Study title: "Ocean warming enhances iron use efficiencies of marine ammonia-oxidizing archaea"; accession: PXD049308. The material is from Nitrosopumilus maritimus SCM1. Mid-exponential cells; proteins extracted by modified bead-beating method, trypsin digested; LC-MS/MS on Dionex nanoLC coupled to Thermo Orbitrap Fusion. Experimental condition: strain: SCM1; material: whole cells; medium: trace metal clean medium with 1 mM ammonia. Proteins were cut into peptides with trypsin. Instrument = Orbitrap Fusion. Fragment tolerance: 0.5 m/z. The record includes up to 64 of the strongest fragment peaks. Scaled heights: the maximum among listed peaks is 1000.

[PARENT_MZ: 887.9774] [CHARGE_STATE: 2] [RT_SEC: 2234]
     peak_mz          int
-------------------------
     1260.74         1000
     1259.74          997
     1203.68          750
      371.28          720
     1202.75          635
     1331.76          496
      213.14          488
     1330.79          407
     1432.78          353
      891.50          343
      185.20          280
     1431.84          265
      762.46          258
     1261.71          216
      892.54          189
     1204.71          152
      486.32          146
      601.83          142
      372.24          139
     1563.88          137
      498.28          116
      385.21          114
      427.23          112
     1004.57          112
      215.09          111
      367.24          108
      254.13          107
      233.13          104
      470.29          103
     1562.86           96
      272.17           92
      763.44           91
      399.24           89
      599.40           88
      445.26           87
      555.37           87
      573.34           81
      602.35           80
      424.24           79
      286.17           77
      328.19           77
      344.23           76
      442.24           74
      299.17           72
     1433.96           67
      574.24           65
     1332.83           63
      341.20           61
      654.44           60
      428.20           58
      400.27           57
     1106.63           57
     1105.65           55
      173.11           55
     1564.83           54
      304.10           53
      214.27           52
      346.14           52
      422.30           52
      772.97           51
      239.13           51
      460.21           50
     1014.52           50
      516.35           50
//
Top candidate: VLMTAGPTIEYIDPVR
Confidence: 0.99
Modifications: none
Formula: C80H131N19O24S
Monoisotopic mass: 1773.9335 Da
Matched intensity: 53%
Backbone bonds with an ion: 12 of 15
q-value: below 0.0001
Protein: Coenzyme A biosynthesis bifunctional protein CoaBC (coaBC, A9A2U0)
Location: 204-219
Protein's organism: Nitrosopumilus maritimus
Neutral mass: 1773.940 Da
Ion assignments: [(185.20, "a2"), (213.14, "b2"), (344.23, "b3"), (371.28, "y3"), (372.24, "y3 iso1"), (427.23, "b4-H2O"), (445.26, "b4"), (486.32, "y4"), (498.28, "b5-H2O"), (516.35, "b5"), (555.37, "b6-H2O"), (573.34, "b6"), (599.40, "y5"), (601.83, "y10 2+"), (762.46, "y6"), (763.44, "y6 iso1"), (772.97, "y14-H2O 2+"), (891.50, "y7"), (892.54, "y7 iso1"), (1004.57, "y8"), (1105.65, "y9"), (1202.75, "y10"), (1259.74, "y11"), (1330.79, "y12"), (1431.84, "y13"), (1562.86, "y14")]